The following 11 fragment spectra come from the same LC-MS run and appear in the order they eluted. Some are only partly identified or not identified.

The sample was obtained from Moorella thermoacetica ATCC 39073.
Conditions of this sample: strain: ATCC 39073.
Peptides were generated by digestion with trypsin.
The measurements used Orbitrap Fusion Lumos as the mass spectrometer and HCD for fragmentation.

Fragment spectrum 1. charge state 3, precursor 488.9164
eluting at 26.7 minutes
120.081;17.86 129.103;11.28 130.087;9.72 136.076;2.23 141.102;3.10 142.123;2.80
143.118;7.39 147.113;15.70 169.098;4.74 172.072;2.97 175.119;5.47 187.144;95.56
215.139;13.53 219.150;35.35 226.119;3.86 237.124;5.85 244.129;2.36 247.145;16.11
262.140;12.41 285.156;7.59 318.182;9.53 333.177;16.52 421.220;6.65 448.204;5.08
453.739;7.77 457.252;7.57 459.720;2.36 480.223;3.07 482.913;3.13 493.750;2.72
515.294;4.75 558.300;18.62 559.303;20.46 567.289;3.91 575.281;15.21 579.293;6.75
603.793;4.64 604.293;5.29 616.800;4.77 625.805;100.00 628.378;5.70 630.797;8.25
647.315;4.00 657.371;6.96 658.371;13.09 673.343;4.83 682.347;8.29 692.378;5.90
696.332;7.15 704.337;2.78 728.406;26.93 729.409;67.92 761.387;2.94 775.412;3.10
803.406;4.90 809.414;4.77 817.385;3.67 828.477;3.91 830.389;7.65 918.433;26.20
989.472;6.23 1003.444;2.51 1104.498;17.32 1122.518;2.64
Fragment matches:
mz,ion
147.113,y1 +K
262.140,y2 +D
333.177,y3 +A
448.204,y4 +D
604.293,y6 +GV
830.389,y8 +PE
493.750,y9++ +R
575.281,y10++ +Y
625.805,y11++ +T
682.347,y12++ +L
215.139,b2 +TL
318.182,b5++ +TYR
129.103,y1-H2O
130.087,y1-NH3
244.129,y2-H2O
616.800,y11-H2O++
673.343,y12-H2O++
187.144,a2
482.913,parent-H2O+++
421.220,int TYR
136.076,immonium Y
Leading candidate: TLTYRPEGVDADK
Confidence in the match: 0.99
Other possibilities: none
PTMs: none

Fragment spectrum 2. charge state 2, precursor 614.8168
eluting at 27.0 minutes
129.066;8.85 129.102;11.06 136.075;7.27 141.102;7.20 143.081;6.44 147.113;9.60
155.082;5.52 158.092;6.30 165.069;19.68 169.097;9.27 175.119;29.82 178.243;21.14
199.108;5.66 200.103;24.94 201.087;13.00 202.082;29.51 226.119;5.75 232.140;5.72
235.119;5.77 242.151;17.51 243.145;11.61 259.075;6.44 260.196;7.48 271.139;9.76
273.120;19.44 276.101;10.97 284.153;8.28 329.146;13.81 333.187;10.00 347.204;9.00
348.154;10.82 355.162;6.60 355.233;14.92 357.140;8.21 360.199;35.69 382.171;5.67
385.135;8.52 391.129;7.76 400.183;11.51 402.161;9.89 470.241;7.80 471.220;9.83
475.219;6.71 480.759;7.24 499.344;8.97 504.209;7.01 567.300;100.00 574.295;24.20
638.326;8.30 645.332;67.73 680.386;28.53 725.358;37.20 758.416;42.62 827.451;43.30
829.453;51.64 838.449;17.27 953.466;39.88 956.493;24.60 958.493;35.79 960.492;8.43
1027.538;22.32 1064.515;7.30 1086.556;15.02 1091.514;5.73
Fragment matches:
mz,ion
175.119,y1 +R
360.199,y3 +GQ
574.295,y5 +VN(+0.98)
645.332,y6 +A
758.416,y7 +I
829.453,y8 +A
958.493,y9 +E
1086.556,y11 +GA
143.081,b2 +AA
200.103,b3 +G
271.139,b4 +A
400.183,b5 +E
471.220,b6 +A
158.092,y1-NH3
382.171,b5-H2O
243.145,a4
329.146,int AGAE
355.233,int AIAV
Leading candidate: AAGAEAIAVN(+0.98)GQR
Confidence in the match: 0.99
Other possibilities: none
PTMs: deamidation on N10

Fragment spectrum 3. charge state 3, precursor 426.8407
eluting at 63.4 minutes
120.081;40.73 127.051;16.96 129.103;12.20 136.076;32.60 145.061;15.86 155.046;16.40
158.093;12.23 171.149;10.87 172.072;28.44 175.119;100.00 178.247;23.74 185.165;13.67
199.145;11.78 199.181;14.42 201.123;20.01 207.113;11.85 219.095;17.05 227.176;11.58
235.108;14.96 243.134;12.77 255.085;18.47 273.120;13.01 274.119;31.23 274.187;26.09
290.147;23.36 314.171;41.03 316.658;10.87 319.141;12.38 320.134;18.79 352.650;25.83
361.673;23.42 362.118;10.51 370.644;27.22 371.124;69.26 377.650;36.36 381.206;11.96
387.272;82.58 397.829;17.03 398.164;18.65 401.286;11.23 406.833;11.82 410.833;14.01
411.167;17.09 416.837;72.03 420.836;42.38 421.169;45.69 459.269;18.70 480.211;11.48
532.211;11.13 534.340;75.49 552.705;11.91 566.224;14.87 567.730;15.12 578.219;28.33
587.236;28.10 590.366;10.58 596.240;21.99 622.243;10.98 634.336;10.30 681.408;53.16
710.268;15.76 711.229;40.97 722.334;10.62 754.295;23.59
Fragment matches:
mz,ion
175.119,y1 +R
290.147,y2 +D
532.211,y8++
567.730,y9++ +A
596.240,y10++ +G
397.829,y10+++
145.061,b2 +SG
158.093,y1-NH3
273.120,y2-NH3
587.236,y10-H2O++
127.051,b2-H2O
420.836,parent-H2O+++
421.169,parent-NH3+++
136.076,immonium Y
398.164,y10+++ M+1
Leading candidate: SGAWYSLGEDR + a calcium ion in place of two protons (+37.947 Da) (site open)
Confidence in the match: 0.90
Other possibilities: none

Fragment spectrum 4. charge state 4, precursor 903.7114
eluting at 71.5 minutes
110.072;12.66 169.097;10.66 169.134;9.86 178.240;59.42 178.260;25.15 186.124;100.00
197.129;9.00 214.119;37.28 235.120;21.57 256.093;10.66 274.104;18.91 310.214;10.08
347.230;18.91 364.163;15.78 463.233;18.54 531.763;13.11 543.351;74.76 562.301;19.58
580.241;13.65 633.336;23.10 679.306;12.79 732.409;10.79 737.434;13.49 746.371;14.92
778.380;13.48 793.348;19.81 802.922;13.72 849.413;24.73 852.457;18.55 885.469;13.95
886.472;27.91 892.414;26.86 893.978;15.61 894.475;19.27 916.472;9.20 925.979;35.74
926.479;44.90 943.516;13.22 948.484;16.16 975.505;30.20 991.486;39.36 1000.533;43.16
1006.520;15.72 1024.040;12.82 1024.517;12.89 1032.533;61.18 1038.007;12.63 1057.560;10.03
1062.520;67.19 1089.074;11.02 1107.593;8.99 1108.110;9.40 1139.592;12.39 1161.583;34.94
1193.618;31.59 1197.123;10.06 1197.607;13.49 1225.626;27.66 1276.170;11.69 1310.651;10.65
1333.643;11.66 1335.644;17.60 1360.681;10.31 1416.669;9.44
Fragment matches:
mz,ion
347.230,y3 +LSK
543.351,y5 +PV
737.434,y7 +GH
1335.644,y12
746.371,y13++ +R
802.922,y14++ +L
852.457,y15++ +V
925.979,y16++ +M(+15.99)
975.505,y17++ +V
1032.533,y18++ +N
1089.074,y19++ +I
1139.592,y20++ +T
1197.123,y21++ +D
1225.626,y22++ +G
1310.651,y24++ +AV
214.119,b2 +NV
793.348,b7
892.414,b8 +V
991.486,b9 +V
1062.520,b10 +A
531.763,b10++
1161.583,b11 +V
1333.643,b13 +GD
893.978,y16-CH4SO++
943.516,y17-CH4SO++
1000.533,y18-CH4SO++
1107.593,y20-CH4SO++
1193.618,y22-CH4SO++
1416.669,b14-H2O
186.124,a2
169.134,int PV-CO
197.129,int PV
235.120,int PH
256.093,int GDT-H2O
274.104,int GDT
310.214,int PVL
364.163,int PHE
463.233,int PHEV
562.301,int PHEVV
633.336,int PHEVVA
110.072,immonium H
894.475,y16-CH4SO++ M+1
926.479,y16++ M+1
Leading candidate: NVTDPHEVVAVGDTINVM(+15.99)VLRPENEEGHPVLSK isolated at M+1
Confidence in the match: 0.99
Other possibilities: none
PTMs: oxidation on M18

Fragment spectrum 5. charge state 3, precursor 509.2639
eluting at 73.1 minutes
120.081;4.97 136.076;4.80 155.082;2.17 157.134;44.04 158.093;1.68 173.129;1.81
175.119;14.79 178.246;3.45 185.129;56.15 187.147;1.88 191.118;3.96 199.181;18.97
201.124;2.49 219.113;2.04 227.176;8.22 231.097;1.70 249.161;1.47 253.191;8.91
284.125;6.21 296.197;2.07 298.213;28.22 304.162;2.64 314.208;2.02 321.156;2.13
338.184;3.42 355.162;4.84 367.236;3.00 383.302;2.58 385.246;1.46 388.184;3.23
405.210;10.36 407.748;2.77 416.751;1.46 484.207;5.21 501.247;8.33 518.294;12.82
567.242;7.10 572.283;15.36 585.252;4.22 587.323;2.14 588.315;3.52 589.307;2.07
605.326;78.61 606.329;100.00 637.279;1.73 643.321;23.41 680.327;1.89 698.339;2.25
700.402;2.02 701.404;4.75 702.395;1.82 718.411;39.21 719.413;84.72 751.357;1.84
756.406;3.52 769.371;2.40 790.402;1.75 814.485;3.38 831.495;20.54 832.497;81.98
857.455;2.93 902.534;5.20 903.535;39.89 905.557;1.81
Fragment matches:
mz,ion
175.119,y1 +R
338.184,y2 +Y
501.247,y3 +Y
572.283,y4 +A
643.321,y5 +A
756.406,y6 +L
857.455,y7 +T
185.129,b2 +LA
769.371,b8
158.093,y1-NH3
321.156,y2-NH3
751.357,b8-H2O
157.134,a2
284.125,int PGE
355.162,int APGE
484.207,int PGEAE
585.252,int PGEAET
136.076,immonium Y
Leading candidate: LAPGEAETLAAYYR isolated at M+1
Confidence in the match: 0.99
Other possibilities: none
PTMs: none

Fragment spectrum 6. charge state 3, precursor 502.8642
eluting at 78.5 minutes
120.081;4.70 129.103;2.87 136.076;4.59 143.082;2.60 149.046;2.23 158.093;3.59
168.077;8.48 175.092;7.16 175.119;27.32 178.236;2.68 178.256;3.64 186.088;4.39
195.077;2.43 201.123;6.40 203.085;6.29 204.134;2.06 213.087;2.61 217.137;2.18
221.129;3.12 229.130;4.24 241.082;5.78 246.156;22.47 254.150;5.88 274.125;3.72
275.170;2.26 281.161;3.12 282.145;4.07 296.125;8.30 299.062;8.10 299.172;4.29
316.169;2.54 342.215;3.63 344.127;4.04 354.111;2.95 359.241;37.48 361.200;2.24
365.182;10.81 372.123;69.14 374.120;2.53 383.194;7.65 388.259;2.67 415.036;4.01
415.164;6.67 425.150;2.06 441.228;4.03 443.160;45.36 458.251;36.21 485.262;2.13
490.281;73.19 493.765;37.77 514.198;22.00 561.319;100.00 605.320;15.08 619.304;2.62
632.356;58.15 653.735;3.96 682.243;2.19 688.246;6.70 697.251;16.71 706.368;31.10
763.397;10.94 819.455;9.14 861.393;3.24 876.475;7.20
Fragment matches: no ion series assigned
Leading candidate: unknown

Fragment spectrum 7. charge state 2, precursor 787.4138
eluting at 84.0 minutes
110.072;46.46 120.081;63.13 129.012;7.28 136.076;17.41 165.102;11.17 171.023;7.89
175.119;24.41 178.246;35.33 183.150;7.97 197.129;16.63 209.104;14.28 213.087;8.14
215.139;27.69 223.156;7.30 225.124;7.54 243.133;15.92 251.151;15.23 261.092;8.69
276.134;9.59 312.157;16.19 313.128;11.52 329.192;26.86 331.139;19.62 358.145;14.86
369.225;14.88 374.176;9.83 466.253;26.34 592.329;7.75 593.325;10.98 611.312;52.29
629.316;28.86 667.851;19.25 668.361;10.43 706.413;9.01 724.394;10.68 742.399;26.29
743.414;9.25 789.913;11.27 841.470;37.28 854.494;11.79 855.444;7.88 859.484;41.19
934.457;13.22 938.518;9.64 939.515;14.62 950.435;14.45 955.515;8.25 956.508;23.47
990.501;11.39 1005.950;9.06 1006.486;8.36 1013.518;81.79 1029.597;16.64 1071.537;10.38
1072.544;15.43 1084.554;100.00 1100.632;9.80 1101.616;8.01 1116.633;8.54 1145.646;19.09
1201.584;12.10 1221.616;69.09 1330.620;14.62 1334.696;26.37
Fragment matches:
mz,ion
175.119,y1 +R
369.225,y3 +PP
859.484,y7
1029.597,y9 +GL
1100.632,y10 +A
120.081,immonium F
Leading candidate: SAGEQAGLPVFFPPR isolated at M+1
Confidence in the match: 0.60
Other possibilities: something else [0.40]

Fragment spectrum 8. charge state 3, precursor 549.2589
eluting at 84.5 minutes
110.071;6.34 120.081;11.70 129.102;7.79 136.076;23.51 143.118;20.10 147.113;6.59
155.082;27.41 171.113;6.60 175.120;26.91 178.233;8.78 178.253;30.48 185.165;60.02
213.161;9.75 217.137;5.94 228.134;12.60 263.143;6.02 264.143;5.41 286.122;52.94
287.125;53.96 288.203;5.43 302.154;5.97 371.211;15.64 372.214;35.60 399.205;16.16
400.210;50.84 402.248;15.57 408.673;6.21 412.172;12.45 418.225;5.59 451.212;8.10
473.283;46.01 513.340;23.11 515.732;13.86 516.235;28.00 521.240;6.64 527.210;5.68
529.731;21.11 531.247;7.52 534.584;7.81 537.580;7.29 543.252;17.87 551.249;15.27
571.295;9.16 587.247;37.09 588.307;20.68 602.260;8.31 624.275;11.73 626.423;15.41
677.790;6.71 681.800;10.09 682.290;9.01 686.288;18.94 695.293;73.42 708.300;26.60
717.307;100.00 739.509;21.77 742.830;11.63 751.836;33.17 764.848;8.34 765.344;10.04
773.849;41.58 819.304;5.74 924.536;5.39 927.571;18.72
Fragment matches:
mz,ion
175.120,y1 +R
402.248,y4 +GVA
473.283,y5 +A
588.307,y6 +D
624.275,y11++
717.307,y13++ +GE
773.849,y14++ +I
516.235,y14+++
213.161,b2 +VI
708.300,y13-H2O++
764.848,y14-H2O++
765.344,y14-NH3++
185.165,a2
543.252,parent-H2O+++
228.134,int AGV
120.081,immonium F
Leading candidate: VIGEMLTFEDAGVAR, carrying a calcium ion in place of two protons (+37.947 Da) at an undetermined site
Confidence in the match: 0.90
Other possibilities: none

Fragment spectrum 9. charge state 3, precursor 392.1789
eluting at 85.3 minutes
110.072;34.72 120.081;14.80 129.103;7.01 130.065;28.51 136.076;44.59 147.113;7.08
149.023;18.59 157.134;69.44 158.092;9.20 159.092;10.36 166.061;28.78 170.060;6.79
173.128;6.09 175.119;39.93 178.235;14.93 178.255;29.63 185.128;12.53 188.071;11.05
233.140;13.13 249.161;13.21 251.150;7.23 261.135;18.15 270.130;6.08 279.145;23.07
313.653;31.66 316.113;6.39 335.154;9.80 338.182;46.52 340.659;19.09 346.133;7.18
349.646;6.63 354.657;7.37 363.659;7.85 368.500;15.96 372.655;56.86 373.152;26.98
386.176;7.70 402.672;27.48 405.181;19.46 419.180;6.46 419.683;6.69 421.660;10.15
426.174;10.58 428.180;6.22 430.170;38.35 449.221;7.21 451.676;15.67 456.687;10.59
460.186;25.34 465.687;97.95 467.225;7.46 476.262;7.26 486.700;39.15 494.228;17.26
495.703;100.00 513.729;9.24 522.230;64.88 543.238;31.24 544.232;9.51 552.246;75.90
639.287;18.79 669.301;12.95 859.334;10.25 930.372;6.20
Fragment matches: no ion series assigned
Leading candidate: unknown

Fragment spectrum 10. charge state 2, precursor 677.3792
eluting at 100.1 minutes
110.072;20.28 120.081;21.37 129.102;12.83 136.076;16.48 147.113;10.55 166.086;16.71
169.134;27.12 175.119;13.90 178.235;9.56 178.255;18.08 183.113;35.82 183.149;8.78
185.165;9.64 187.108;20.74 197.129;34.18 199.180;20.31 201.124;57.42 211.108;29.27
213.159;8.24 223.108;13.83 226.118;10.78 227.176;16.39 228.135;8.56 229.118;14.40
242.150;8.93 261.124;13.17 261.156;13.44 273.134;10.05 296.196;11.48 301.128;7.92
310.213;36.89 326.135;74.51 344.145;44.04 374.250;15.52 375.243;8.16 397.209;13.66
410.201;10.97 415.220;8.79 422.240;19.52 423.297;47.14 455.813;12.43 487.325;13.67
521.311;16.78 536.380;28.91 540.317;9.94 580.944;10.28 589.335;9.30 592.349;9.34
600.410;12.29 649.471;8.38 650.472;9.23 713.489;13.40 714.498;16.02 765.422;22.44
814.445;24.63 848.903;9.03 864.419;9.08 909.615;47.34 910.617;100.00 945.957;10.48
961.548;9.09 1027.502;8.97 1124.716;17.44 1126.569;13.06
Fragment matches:
mz,ion
166.086,y1 +F
223.108,y2 +G
589.335,y6
814.445,y9 +PGA
540.317,b6
765.422,b9 +PGA
961.548,b11 +PV
120.081,immonium F
Leading candidate: AALQGVPGAPVVAGF
Confidence in the match: 0.70
Other possibilities: something else [0.30]

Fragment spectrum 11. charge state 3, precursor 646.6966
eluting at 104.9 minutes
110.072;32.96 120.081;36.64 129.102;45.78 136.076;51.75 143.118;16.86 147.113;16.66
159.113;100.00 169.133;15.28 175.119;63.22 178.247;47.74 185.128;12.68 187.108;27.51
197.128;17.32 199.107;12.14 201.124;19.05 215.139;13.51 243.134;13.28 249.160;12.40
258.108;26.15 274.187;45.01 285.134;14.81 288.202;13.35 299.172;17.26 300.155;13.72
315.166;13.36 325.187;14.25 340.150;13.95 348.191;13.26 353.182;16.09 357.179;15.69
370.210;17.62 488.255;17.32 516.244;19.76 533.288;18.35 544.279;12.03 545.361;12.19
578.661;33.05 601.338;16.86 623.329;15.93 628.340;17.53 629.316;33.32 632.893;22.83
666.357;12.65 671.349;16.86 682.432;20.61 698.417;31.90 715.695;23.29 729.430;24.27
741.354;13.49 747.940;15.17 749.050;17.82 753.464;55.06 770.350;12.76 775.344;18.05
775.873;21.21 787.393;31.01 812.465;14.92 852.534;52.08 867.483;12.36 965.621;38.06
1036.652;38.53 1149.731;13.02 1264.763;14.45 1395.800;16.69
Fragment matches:
mz,ion
147.113,y1 +K
545.361,y5
682.432,y6 +H
753.464,y7 +A
852.534,y8 +V
965.621,y9 +L
1036.652,y10 +A
1149.731,y11 +L
1264.763,y12 +D
632.893,y12++
1395.800,y13 +M
698.417,y13++
747.940,y14++ +V
812.465,y15++ +E
187.108,b2 +SV
315.166,b3 +Q
129.102,y1-H2O
867.483,y16-H2O++
159.113,a2
300.155,int DLA
357.179,int VQE
110.072,immonium H
Leading candidate: SVQEVMDLALVAHLATLK
Confidence in the match: 0.99
Other possibilities: none
PTMs: none